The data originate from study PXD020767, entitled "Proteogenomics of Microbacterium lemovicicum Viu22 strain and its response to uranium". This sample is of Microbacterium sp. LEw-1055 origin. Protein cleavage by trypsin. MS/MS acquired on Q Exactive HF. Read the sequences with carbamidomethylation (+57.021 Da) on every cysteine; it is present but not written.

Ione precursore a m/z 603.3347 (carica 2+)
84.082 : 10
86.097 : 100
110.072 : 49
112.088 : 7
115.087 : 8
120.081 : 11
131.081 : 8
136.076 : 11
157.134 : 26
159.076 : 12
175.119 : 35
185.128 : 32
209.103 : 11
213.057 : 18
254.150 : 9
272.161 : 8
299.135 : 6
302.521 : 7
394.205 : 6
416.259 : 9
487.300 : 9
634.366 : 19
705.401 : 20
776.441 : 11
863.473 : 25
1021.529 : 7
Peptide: LASASAAFAGIAR - high, 99%
Modified residues: none
Chemical formula: C53H88N16O16
Calculated monoisotopic mass: 1204.6564 Da
Share of listed intensity explained: 73%
Precursor neutral mass: 1204.655 Da
Stretches of unproven order: L1-A2, G10-A12
Annotated peaks:
84.082 : 10 "unassigned"
86.097 : 100 "imm L/I"
110.072 : 49 "unassigned"
112.088 : 7 "imm R-NH3"
115.087 : 8 "unassigned"
120.081 : 11 "imm F"
131.081 : 8 "internal AS-CO"
136.076 : 11 "unassigned"
157.134 : 26 "a(2)"
159.076 : 12 "internal AS"
175.119 : 35 "y(1)"
185.128 : 32 "b(2)"
209.103 : 11 "unassigned"
213.057 : 18 "unassigned"
254.150 : 9 "b(3)-H2O"
272.161 : 8 "b(3)"
299.135 : 6 "unassigned"
302.521 : 7 "unassigned"
394.205 : 6 "unassigned"
416.259 : 9 "y(4)"
487.300 : 9 "y(5)"
634.366 : 19 "y(6)"
705.401 : 20 "y(7)"
776.441 : 11 "y(8)"
863.473 : 25 "y(9)"
1021.529 : 7 "y(11)"